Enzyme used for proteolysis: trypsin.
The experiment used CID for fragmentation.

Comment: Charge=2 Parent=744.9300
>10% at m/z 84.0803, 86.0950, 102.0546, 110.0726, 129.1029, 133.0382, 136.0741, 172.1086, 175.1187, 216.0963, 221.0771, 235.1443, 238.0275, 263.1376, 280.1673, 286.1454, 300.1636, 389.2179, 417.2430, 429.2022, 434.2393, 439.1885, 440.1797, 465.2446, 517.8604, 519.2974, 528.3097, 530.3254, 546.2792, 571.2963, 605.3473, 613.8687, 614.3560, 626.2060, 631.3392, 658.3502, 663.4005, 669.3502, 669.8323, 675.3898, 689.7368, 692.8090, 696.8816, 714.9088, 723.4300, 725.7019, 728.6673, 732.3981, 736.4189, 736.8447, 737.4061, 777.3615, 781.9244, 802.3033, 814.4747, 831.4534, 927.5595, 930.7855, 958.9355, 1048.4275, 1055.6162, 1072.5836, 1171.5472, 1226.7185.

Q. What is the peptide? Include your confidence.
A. {"YVK[Carbamyl]QLGNILLER": "probable, 90%"}

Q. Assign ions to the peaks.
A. 175.1187: y1, 417.2430: y3, 530.3254: y4, 814.4747: y7, 927.5595: y8, 1055.6162: y9, 528.3097: y9²⁺, 1226.7185: y10, 613.8687: y10²⁺, 663.4005: y11²⁺, 263.1376: b2, 434.2393: b3, 675.3898: b5, 732.3981: b6, 286.1454: y2-H2O, 605.3473: y10-NH3²⁺, 658.3502: b5-NH3, 235.1443: a2, 736.4189: p-NH3²⁺, 300.1636: K[Carbamyl]Q internal, 86.0950: imm(L/I), 102.0546: imm(E), 136.0741: imm(Y)

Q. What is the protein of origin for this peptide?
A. Small ribosomal subunit protein eS17 (rps17E, I3R7F4), residues 7 to 18.